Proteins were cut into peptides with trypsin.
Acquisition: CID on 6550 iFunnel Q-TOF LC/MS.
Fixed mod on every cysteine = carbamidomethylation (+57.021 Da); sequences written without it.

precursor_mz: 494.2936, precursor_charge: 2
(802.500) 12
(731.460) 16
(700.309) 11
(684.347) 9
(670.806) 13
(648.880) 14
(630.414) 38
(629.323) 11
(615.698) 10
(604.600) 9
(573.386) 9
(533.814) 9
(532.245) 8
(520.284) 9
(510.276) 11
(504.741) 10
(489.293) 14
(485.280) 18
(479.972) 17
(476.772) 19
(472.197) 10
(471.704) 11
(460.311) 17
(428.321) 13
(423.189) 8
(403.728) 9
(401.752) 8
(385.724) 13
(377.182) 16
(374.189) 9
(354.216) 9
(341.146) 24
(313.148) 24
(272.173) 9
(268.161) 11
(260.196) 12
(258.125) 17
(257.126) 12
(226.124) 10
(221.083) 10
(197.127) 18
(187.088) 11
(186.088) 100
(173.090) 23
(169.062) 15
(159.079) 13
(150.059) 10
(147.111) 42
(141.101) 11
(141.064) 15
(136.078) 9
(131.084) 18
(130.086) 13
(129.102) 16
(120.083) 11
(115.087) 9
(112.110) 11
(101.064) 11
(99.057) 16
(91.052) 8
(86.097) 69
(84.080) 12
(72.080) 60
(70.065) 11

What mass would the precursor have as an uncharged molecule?
The calculation (m/z − 1.00728) × 2 returns 986.573 Da.

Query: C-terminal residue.
Lysine, K.

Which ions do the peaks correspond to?
84.080 -> imm K-NH3, 86.097 -> imm L/I, 129.102 -> y1-H2O+, 130.086 -> y1-NH3+, 147.111 -> y1+, 169.062 -> b2-NH3+, 186.088 -> b2+, 257.126 -> b3+, 260.196 -> y2+, 341.146 -> b4-NH3+, 401.752 -> y8++, 460.311 -> y4+, 485.280 -> prec-H2O++, 573.386 -> y5+, 630.414 -> y6+, 731.460 -> y7+, 802.500 -> y8+

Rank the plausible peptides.
ANATGISLIK
Estimated confidence: 99%

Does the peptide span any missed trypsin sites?
No.